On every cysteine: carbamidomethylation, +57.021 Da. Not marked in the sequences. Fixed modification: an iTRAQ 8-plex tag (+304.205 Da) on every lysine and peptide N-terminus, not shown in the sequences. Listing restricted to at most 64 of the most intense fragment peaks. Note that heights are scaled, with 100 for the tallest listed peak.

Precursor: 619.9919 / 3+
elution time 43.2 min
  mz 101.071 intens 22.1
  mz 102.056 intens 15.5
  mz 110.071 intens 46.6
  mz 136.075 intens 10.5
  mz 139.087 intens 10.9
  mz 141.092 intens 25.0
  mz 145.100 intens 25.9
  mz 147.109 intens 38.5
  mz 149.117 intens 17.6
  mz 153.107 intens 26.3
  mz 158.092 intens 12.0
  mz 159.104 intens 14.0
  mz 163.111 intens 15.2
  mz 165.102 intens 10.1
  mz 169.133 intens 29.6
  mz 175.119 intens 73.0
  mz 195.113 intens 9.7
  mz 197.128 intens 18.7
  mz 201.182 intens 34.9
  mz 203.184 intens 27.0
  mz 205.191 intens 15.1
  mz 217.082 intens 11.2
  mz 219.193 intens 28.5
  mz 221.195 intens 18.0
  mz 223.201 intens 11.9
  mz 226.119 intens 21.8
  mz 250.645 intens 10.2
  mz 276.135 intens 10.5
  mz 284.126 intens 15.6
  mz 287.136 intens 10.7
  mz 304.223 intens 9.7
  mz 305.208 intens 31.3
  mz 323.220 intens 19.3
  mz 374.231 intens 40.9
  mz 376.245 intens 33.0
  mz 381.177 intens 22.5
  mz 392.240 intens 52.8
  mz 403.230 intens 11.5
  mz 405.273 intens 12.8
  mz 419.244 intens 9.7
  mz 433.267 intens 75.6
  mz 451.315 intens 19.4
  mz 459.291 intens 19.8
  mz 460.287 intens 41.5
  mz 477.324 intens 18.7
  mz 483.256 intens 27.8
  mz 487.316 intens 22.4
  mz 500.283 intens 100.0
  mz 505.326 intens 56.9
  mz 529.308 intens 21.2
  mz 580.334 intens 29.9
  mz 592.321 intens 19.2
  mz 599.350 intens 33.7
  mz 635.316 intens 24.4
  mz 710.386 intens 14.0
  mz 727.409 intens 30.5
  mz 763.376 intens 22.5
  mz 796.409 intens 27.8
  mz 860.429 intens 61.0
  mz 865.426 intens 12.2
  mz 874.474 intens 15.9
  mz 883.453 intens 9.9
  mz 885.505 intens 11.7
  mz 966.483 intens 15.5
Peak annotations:
- 101.071: imm Q
- 102.056: imm E
- 158.092: y1-NH3
- 175.119: y1
- 250.645: y4++
- 287.136: y2-NH3
- 403.230: y3
- 405.273: a1
- 433.267: b1
- 483.256: y4-NH3
- 500.283: y4
- 580.334: b2
- 599.350: y5
- 710.386: y6-NH3
- 727.409: y6
- 796.409: b4
- 865.426: b5-H2O
- 874.474: y7
- 883.453: b5
- 966.483: b6-H2O
Rank 1: QFTDSTFQVPVER, probability 0.99
Modified residues: only the fixed ones
Molecular formula: C76[13C]7H128N21[15N]O26
Calculated monoisotopic mass: 1856.9575 Da
Order not shown by the fragments: T3-D4, V11-E12
Likely interfering peptide: SIPPEGLPQSELMR (3+), giving y3 419.244, b2 505.326, y5 635.316, y6 763.376, y7 860.429

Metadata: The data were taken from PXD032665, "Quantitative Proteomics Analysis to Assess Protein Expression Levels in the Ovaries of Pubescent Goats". The sample material stems from Capra hircus. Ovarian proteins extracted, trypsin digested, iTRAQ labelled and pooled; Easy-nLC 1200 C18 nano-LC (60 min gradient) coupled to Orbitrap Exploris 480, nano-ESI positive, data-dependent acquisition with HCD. Conditions of this sample: strain: Anhui white goat; material: ovary; itraq mix: prepubertal and pubertal ovaries. Proteolysis: trypsin.